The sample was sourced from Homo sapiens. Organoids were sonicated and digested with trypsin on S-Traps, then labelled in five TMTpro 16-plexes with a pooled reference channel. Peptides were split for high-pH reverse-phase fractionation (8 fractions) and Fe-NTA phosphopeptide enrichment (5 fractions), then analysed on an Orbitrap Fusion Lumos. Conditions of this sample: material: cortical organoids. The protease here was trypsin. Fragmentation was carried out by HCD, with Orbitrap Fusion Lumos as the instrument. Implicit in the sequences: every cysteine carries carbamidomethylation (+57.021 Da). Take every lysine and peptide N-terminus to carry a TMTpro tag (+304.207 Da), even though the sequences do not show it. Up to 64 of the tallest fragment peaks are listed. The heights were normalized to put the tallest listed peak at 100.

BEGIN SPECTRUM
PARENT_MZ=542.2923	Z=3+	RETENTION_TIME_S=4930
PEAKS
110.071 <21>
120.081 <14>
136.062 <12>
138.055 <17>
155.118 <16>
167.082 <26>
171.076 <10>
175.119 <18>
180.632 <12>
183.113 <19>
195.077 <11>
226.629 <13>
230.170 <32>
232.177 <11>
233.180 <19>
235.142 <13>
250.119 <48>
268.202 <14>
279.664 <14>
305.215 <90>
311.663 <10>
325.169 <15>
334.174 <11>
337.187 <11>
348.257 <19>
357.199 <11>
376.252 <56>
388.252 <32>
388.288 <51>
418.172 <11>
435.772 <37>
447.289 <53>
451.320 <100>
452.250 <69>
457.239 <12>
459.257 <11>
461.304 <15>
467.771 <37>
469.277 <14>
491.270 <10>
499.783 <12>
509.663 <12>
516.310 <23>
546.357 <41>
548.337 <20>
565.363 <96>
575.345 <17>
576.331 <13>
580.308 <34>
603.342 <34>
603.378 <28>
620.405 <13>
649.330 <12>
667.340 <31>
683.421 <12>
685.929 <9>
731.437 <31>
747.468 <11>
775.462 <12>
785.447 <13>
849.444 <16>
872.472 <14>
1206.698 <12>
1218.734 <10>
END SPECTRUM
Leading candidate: M[+15.9949]QSLS[+79.9663]LNK
Estimated probability: 0.98
PTMs: oxidation on M1 and phosphorylation on S5
Calculated monoisotopic mass: 1623.8552 Da
Precursor mass error: -0.1 ppm
Explained intensity: 35%
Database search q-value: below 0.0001
Source protein: 28 kDa heat- and acid-stable phosphoprotein (PDAP1, Q13442)
Protein positions: 174-181
Precursor neutral mass: 1623.855 Da
Order not shown by the fragments: L4-L6
Ion assignments: 451.320 y1; 565.363 y2; 452.250 b1; 580.308 b2; 667.340 b3; 548.337 y2-NH3; 747.468 y4-H3PO4; 516.310 b2-CH4SO; 603.342 b3-CH4SO; 649.330 b3-H2O; 849.444 b5-H3PO4; 305.215 cleaved tag